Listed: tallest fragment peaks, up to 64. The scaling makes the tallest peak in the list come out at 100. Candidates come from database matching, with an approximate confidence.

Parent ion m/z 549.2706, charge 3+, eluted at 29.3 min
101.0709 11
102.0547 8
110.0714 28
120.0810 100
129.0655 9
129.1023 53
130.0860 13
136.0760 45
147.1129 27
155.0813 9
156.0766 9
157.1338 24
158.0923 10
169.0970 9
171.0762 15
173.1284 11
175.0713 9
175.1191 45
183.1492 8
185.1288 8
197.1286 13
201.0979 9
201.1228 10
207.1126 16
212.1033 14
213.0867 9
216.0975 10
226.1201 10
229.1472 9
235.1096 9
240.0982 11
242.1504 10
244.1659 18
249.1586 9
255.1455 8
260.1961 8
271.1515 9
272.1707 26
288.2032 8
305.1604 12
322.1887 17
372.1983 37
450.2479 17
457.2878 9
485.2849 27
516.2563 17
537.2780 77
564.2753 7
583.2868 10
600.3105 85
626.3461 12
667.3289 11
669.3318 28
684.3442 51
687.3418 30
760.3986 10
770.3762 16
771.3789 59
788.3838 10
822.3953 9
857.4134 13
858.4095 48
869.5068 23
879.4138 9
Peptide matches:
- RNTIDSTSSFSQFR (99%)
Modified residues: none
Matched intensity: 59%
Order taken from the database: R1-N2
Fragment annotation: 175.12 y1 | 322.19 y2 | 450.25 y3 | 537.28 y4 | 684.34 y5 | 771.38 y6 | 858.41 y7 | 271.15 b2 | 372.20 b3 | 485.28 b4 | 600.31 b5 | 687.34 b6 | 788.38 b7 | 158.09 y1-NH3 | 305.16 y2-NH3 | 583.29 b5-NH3 | 669.33 b6-H2O | 770.38 b7-H2O | 857.41 b8-H2O | 457.29 a4 | 760.40 a7 | 175.07 int SS | 207.11 int SF-CO | 216.10 int NT | 235.11 int SF | 101.07 imm. Q | 120.08 imm. F

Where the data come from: The sample: run type: standard. MS/MS fragmentation: HCD. No biological sample was used; the peptides were synthesised.